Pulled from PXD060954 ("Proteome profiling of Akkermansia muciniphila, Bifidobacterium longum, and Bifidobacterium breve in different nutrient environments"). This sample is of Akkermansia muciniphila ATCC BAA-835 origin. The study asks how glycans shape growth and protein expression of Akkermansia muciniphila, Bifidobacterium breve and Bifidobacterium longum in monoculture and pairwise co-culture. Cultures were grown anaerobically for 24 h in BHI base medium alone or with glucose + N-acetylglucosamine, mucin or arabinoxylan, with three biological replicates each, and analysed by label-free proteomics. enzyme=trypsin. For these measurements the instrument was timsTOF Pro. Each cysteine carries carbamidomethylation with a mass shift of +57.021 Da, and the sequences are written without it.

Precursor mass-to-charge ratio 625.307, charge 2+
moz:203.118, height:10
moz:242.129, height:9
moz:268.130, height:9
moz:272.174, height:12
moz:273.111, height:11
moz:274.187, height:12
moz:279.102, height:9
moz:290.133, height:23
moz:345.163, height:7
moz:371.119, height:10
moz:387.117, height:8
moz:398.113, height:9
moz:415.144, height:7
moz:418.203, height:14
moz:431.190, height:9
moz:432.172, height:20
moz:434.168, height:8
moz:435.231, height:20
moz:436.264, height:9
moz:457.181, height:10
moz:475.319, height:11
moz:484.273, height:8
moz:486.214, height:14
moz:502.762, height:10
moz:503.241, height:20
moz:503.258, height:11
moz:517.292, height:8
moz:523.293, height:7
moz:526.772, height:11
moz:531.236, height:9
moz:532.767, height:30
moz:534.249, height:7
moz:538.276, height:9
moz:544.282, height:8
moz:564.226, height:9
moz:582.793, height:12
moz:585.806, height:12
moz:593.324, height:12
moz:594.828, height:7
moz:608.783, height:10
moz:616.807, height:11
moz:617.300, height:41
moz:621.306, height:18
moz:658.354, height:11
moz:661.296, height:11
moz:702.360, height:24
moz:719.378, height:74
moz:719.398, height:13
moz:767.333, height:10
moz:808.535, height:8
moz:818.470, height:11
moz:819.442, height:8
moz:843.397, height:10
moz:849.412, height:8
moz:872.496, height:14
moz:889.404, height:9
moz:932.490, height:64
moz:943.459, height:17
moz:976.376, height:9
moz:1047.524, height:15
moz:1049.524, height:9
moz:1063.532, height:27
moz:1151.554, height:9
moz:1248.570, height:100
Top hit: WMNVGQVYPR - secure, 99%
Elemental formula: C57H84N16O14S | Calculated mass: 1248.6074 Da | Intensity explained: 32% | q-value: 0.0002 | Organism: Akkermansia muciniphila | Order not shown by the fragments: G5-V7, P9-R10
What each peak is: y2 = 272.174 | a2 = 290.133 | b3-NH3 = 415.144 | y3-NH3 = 418.203 | b3 = 432.172 | y3 = 435.231 | a4 = 503.241 | b4 = 531.236 | y6-NH3 = 702.360 | y6 = 719.378 | y8 = 932.490 | y9 = 1063.532